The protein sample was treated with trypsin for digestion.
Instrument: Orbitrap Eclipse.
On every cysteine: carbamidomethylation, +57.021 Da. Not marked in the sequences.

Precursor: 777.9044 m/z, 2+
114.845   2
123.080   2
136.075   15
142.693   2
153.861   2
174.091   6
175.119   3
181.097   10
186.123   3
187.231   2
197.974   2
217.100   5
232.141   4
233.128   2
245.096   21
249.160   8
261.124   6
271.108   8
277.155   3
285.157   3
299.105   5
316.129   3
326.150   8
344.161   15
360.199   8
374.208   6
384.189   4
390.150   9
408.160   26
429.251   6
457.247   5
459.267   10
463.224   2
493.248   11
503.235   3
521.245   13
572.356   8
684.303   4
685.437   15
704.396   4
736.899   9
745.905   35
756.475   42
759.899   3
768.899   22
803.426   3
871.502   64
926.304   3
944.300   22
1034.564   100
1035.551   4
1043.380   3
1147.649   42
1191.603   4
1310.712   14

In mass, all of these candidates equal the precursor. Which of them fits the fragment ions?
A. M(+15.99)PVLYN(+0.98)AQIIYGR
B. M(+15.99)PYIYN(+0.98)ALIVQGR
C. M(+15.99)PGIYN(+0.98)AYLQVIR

B fits best. b and y ions matched to peaks: 7 for A, 15 for B and 4 for C.

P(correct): 0.99
Ions assigned:
136.075,immonium Y
175.119,y1
181.097,b2-CH4SO
217.100,a2
232.141,y2
233.128,int(PY-CO)
245.096,b2
249.160,int(YI-CO)
261.124,int(PY)
277.155,int(YI)
285.157,int(VQG)
344.161,b3-CH4SO
360.199,y3
374.208,int(PYI)
390.150,b3-H2O
408.160,b3
457.247,b4-CH4SO
459.267,y4
493.248,a4
503.235,b4-H2O
521.245,b4
572.356,y5
684.303,b5
685.437,y6
745.905,precursor-CH4SO++
756.475,y7
768.899,precursor-H2O++
871.502,y8
1034.564,y9
1147.649,y10
1310.712,y11